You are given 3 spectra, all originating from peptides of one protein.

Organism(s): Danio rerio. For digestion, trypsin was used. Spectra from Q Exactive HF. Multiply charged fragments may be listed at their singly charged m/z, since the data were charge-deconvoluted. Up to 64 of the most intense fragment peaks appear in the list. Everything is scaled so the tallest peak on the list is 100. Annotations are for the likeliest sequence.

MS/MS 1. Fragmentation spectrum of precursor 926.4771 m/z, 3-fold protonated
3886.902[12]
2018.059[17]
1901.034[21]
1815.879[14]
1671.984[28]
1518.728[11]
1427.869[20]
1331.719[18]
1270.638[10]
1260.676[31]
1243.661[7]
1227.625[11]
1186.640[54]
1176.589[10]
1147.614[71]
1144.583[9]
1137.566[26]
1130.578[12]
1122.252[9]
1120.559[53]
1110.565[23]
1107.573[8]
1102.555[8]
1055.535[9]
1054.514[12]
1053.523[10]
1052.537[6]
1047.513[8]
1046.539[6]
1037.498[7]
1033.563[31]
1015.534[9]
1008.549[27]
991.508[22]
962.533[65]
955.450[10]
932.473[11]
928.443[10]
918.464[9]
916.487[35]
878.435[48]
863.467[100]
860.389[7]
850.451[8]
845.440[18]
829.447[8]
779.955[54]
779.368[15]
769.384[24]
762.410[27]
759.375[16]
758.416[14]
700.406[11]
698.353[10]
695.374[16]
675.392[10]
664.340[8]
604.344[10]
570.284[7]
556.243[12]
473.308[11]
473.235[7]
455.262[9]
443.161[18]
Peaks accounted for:
455.262	b4
473.308	y4
570.284	b5
604.344	y5
675.392	y6
698.353	b6
762.410	y7
769.384	b7
845.440	y8-H2O
863.467	y8
955.450	b9
962.533	y9
1033.563	y10
1037.498	b10-NH3
1054.514	b10
1130.578	y11-NH3
1137.566	b11-H2O
1147.614	y11
1243.661	y12-NH3
1260.676	y12
1331.719	y13
1815.879	b17
Suggested sequence: NVQLDQAGEVTYQALNAVTSAMLNVK, probability 0.99

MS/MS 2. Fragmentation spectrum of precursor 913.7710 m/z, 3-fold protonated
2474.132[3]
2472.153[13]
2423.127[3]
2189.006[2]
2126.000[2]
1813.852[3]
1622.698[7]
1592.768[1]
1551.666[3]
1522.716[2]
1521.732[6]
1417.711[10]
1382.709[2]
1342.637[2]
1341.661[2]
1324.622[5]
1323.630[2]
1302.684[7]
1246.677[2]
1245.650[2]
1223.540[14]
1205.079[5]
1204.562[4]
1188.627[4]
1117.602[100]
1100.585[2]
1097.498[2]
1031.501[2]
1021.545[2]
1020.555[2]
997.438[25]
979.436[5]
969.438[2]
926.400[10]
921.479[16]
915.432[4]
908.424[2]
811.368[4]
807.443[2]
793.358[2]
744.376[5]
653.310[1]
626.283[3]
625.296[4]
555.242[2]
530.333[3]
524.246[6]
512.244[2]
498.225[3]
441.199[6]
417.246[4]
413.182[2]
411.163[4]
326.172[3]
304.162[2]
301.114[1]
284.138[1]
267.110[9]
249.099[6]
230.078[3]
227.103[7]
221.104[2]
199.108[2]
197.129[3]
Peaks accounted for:
197.129	PV internal
199.108	PE-CO internal
227.103	PE internal
230.078	DGG internal
301.114	DGGA internal
304.162	y2
326.172	PEV internal
411.163	b4
417.246	y3
441.199	PEVD internal
524.246	b5
530.333	y4
555.242	PEVDGG internal
625.296	b6
793.358	b7-H2O
807.443	y6
811.368	b7
921.479	y7
926.400	b8
969.438	a9
979.436	b9-H2O
997.438	b9
1020.555	y8
1100.585	y9-NH3
1117.602	y9
1188.627	y10
1223.540	b11
1245.650	y11
1302.684	y12
1417.711	y13
1551.666	b15
1622.698	b16
Suggested sequence: DSAHITWDAPEVDGGAPVNNYIIER, probability 0.99

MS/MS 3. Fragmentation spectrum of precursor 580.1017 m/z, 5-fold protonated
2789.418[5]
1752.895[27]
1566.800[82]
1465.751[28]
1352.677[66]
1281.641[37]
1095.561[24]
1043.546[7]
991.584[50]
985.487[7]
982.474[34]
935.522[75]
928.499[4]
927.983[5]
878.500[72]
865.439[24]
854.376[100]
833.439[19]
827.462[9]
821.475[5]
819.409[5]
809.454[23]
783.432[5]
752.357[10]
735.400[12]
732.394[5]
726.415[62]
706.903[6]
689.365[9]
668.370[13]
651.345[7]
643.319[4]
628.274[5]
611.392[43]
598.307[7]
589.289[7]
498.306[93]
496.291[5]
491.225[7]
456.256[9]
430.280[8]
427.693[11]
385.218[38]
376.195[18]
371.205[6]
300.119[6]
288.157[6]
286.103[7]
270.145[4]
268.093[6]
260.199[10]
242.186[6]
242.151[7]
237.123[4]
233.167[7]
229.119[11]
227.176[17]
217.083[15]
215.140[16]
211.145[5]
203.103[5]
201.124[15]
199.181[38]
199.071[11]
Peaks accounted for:
199.071	DT-H2O internal
199.181	II-CO internal
201.124	VT internal
203.103	TT internal
215.140	TL internal
217.083	DT internal
227.176	II internal
229.119	LD internal
242.186	LK internal
270.145	TSV-H2O internal
288.157	TSV internal
376.195	y4
385.218	b3
427.693	y8^2+
491.225	y5
498.306	b4
611.392	b5
628.274	y6
726.415	b6
809.454	b7-H2O
827.462	b7
833.439	y15^2+
854.376	y8
928.499	b8
982.474	y9
1043.546	b9
1095.561	y10
1281.641	y11
1352.677	y12
1465.751	y13
1566.800	y14
1752.895	y16
Suggested sequence: RLDIIDTTDTSVTLAWLKPEHDGGSR, probability 0.99

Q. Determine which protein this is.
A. Titin isoform X1 (ttn.1, A0AC58GHJ4).